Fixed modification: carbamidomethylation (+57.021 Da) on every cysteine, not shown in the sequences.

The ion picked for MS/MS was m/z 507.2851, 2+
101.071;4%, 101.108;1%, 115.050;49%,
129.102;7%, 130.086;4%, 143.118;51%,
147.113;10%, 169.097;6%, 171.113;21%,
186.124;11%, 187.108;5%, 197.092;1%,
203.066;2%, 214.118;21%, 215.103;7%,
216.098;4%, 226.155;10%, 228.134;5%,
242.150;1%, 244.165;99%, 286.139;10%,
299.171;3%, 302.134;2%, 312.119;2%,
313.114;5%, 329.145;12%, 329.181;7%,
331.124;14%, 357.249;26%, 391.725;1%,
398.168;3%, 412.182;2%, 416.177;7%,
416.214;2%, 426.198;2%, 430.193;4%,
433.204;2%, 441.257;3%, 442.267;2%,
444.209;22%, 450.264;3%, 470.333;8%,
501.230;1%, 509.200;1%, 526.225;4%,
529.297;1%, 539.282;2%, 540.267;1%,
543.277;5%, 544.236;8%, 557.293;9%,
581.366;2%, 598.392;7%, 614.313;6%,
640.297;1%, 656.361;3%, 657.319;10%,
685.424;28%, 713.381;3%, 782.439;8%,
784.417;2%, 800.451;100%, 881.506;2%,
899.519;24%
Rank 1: (carb)-AVDSQILPK (almost certain)
Molecular formula: C44H76N12O15; Precursor mass error: +0.3 ppm; Protein match: Large ribosomal subunit protein eL6 (RPL6, Q02878); Location: 252-260; Neutral mass: 1012.556 Da; Residues whose order the peaks leave open: none
Identified fragments: y7 (800.451), y2 (244.165), b1 (115.050), y6 (685.424), y3 (357.249), y8 (899.519), internal DSQI (444.209), b2 (214.118), internal DSQ (331.124), b3 (329.145), a2 (186.124), y1 (147.113), y2-H2O (226.155), b6 (657.319), b5 (544.236), y4 (470.333), y7-H2O (782.439), internal SQI (329.181), internal VD (215.103), y5 (598.392), y1-H2O (129.102), b4 (416.177), internal DSQ-H2O (313.114), internal VD-CO (187.108), b5-H2O (526.225), internal SQ (216.098), Q immonium (101.071), y1-NH3 (130.086), internal VDSQ (430.193), b4-H2O (398.168), y8^2+ (450.264), y8-H2O^2+ (441.257), internal SQIL (442.267), internal DS (203.066), internal VDS (302.134), y8-H2O (881.506), y5-NH3 (581.366), K immonium (101.108), y7-H2O^2+ (391.725), internal QI (242.150), b6-NH3 (640.297)

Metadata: Material from Homo sapiens was analysed. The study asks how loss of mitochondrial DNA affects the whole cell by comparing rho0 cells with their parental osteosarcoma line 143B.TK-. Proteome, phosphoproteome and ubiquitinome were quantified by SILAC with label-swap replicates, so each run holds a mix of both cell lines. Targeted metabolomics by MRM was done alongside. Conditions of this sample: material: cells; strain: 143B.TK- and its rho0 derivative (mixed); method: SILAC labelling, Q Exactive; silac mix: rho0 cells versus parental 143B.TK- cells. The enzyme used for digestion was trypsin. Peptides were fragmented with HCD.